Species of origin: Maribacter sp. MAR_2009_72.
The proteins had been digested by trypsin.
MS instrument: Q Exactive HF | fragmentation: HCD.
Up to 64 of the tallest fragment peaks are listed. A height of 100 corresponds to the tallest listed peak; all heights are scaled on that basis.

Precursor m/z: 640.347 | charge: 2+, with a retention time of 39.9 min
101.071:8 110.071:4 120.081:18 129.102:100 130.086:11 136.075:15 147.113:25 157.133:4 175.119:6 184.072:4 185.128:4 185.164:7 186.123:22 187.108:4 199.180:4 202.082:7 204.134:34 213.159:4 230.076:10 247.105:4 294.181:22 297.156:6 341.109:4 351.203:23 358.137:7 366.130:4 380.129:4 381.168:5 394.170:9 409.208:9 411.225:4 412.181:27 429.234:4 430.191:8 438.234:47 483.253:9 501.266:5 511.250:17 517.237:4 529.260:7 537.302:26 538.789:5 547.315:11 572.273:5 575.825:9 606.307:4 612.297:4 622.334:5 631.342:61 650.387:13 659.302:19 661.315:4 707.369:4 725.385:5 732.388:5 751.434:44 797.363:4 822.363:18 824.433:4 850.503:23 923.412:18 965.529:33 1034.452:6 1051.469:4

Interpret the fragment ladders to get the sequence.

In neutral form, the 2+ precursor at m/z 640.347 has a mass of 1278.679 Da.

We read the y series from the C-terminus, starting from water plus a proton (19.018):
y1 147.113: +128.095 = K
y2 204.134: +57.021 = G
y3 351.203: +147.069 = F
y4 438.234: +87.031 = S
y5 537.302: +99.068 = V
y6 650.387: +113.085 = L/I
y7 751.434: +101.047 = T
y8 850.503: +99.069 = V
y9 965.529: +115.026 = D
What remains between the final y ion and the whole peptide (MH+)? 314.16 = perhaps K + W, or Q + W (order unknown)

With a proton (1.007) as the starting point, the b ladder from the N-terminus reads:
b 430.191: +429.184 = an open gap
b 529.260: +99.069 = V

Putting the steps together: [gap 314.16]DVTLVSFGK. This is not a full sequence. Each L may be isoleucine.

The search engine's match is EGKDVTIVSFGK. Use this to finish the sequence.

The gap of 314.16 is EGK, calculated 314.159.
Total: 1278.682 Da calculated, 1278.679 Da from the precursor.

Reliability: 99%
Explained peaks: {"129.102": "y1-H2O", "631.342": "parent-H2O²⁺", "438.234": "y4", "751.434": "y7", "204.134": "y2", "965.529": "y9", "412.181": "b4-H2O", "537.302": "y5", "147.113": "y1", "351.203": "y3", "850.503": "y8", "186.123": "y2-H2O", "120.081": "imm. F", "511.250": "b5-H2O", "650.387": "y6", "547.315": "y10²⁺", "130.086": "y1-NH3", "575.825": "y11²⁺", "430.191": "b4", "185.164": "int. IV-CO", "529.260": "b5", "297.156": "b3-H2O", "725.385": "b7-H2O", "501.266": "a5", "538.789": "b10²⁺", "187.108": "y2-NH3", "612.297": "b6-H2O", "213.159": "int. IV", "429.234": "int. DVTI"}
Likely co-fragmented peptide: NDQTYSYDFK [z=2] - b2 230.076, y2 294.181, b3 358.137, y3 409.208, y4 572.273, y5 659.302, y6 822.363, y7 923.412, y8 1051.469